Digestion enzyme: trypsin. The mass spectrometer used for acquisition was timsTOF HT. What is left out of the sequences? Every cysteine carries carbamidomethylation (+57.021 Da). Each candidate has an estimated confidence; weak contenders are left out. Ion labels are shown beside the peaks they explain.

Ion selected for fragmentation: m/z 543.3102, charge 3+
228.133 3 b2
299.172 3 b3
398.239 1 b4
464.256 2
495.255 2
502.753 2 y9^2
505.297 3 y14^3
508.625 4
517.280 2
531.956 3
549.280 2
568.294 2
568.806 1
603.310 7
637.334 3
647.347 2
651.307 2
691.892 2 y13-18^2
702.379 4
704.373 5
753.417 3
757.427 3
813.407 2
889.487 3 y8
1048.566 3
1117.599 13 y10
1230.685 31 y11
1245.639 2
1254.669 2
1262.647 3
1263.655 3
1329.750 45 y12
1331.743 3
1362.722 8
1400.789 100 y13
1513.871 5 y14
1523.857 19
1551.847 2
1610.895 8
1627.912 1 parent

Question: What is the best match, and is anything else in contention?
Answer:
1) NLAVLLDANRTGKDK (99%)